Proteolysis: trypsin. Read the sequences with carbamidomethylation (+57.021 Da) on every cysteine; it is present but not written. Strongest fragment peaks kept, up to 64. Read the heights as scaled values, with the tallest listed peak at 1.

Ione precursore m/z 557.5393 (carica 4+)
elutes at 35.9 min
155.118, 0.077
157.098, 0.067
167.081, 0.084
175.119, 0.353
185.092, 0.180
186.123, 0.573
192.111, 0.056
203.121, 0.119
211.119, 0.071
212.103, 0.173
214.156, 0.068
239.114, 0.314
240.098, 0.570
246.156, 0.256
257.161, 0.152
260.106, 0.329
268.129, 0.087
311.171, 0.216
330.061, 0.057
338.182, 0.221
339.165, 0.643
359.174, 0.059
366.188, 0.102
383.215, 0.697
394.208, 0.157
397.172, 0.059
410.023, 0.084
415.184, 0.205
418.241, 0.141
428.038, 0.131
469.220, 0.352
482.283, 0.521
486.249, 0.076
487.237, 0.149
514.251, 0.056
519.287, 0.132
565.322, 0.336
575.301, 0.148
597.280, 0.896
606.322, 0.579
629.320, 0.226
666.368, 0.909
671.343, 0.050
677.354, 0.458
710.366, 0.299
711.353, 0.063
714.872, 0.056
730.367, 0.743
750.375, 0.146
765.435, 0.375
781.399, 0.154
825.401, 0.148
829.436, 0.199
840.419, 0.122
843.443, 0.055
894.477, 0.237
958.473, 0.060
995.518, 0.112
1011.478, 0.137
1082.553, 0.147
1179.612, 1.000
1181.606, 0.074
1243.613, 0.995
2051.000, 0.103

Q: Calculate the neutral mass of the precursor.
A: In daltons, 2226.128, from (m/z − 1.00728) × 4.

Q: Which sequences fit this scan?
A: QQVMQIAGKPSTEVTM[+15.9949]VHAR
Confidence: confident, 99%

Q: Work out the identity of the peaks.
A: 157.098 PS-CO internal; 167.081 PS-H2O internal; 175.119 y1; 185.092 PS internal; 186.123 GK internal; 192.111 y3++; 239.114 b2-H2O; 240.098 b2-NH3; 246.156 y2; 257.161 AGK internal; 260.106 MQ internal; 338.182 b3-H2O; 339.165 b3-NH3; 359.174 QVM internal; 366.188 y3-NH3; 383.215 y3; 415.184 PSTE internal; 469.220 b4-H2O; 482.283 y4; 487.237 b4; 514.251 PSTEV internal; 565.322 y5-CH4SO; 597.280 b5-H2O; 629.320 y5; 666.368 y6-CH4SO; 677.354 y12-H2O++; 710.366 b6-H2O; 711.353 b6-NH3; 714.872 y13++; 730.367 y6; 765.435 y7-CH4SO; 781.399 b7-H2O; 829.436 y7; 894.477 y8-CH4SO; 958.473 y8; 1082.553 y10-CH4SO; 1179.612 y11-CH4SO; 1243.613 y11